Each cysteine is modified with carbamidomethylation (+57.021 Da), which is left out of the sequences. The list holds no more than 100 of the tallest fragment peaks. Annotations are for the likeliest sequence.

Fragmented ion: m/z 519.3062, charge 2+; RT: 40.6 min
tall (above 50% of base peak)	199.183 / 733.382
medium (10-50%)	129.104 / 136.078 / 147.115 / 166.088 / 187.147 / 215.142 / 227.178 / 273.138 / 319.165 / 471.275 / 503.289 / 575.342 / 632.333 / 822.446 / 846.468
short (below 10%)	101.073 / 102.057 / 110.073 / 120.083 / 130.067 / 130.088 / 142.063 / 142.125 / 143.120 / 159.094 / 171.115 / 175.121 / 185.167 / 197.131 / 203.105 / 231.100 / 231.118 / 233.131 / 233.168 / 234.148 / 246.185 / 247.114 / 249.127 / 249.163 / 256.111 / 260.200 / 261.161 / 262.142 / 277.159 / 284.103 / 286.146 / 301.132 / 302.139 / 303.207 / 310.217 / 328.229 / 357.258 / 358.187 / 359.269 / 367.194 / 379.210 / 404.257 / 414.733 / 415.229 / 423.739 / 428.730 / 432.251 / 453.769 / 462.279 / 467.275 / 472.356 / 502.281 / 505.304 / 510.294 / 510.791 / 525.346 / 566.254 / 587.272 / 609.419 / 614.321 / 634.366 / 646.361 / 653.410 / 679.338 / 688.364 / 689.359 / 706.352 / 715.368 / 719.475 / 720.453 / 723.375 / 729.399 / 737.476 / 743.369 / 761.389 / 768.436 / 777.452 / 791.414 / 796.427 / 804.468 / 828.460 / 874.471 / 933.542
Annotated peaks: 147.115 -> y1 +K; 246.185 -> y2 +V; 359.269 -> y3 +L; 472.356 -> y4 +I; 609.419 -> y5 +H; 737.476 -> y6 +Q; 462.279 -> y7²⁺ +W; 301.132 -> b2 +NW; 566.254 -> b4 +QH; 679.338 -> b5 +I; 129.104 -> y1-H2O; 130.088 -> y1-NH3; 720.453 -> y6-NH3; 453.769 -> y7-NH3²⁺; 284.103 -> b2-NH3; 874.471 -> b7-NH3; 273.138 -> a2; 510.294 -> p-H2O²⁺; 510.791 -> p-NH3²⁺; 101.073 -> Q immonium; 110.073 -> H immonium; 159.094 -> W immonium
Assignment: NWQHILVK
Est. probability: 85%
Next best: NWQHLLVK (5%)
These differ only by I and L, which have the same mass.
Chemical formula: C49H76N14O11 | Monoisotopic mass: 1036.5818 Da | Bonds covered: 7 of 7 | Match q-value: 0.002 | Cleavage: one end was not made by the enzyme | Residues whose order the peaks leave open: none

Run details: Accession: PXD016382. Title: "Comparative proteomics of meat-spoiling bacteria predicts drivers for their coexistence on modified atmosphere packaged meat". Sample details: material: bacterial cells; medium: meat simulation medium; time: exponential growth phase. The peptides result from digestion with trypsin. Spectra were recorded on Q Exactive HF-X using HCD fragmentation.